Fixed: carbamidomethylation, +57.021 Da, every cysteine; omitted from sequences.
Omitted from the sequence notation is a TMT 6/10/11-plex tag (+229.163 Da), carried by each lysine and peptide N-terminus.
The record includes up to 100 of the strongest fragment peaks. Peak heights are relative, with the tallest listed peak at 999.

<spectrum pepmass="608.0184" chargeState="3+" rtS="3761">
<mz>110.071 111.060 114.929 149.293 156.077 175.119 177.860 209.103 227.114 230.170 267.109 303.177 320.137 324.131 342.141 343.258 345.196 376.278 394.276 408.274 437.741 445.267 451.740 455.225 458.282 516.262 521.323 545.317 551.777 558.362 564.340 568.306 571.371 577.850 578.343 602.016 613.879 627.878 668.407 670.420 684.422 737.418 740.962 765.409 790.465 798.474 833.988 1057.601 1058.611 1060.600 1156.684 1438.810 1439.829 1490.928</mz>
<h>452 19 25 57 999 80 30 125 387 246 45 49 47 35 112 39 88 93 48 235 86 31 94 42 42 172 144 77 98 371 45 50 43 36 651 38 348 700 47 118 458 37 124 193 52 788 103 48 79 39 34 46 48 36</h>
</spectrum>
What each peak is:
| m/z | ion |
|---|---|
| 156.077 | y1 |
| 227.114 | y2 |
| 342.141 | y3 |
| 455.225 | y4 |
| 568.306 | y5 |
| 345.196 | b1 |
| 458.282 | b2 |
| 408.274 | b3++ |
| 521.323 | b5++ |
| 578.343 | b6++ |
| 627.878 | b7++ |
| 684.422 | b8++ |
| 740.962 | b9++ |
| 798.474 | b10++ |
| 833.988 | b11++ |
| 209.103 | y2-H2O |
| 324.131 | y3-H2O |
| 602.016 | precursor-H2O+++ |
| 110.071 | Imm-H |
| 230.170 | intact tag |
Proposed sequence: DLKPENVLLDAH, probability 0.99
PTMs: only the fixed ones
Formula: C76[13C]8H138N18[15N]2O24
Monoisotopic mass: 1821.0402 Da
Specificity: one end was not made by the enzyme
Stretches of unproven order: P4-E5

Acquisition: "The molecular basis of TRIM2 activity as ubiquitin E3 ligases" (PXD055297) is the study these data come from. The study covers Homo sapiens and Mus musculus. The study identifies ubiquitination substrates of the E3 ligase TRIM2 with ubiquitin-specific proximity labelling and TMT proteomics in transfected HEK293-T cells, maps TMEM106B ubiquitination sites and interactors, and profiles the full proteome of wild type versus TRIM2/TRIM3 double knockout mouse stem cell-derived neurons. Recorded for this sample: method: TMT isobaric labelling, high pH reversed-phase fractionation, nanoLC-MS/MS DDA; fraction: fraction 11. Enzymatic digestion was performed using trypsin. Fragmentation was carried out by HCD.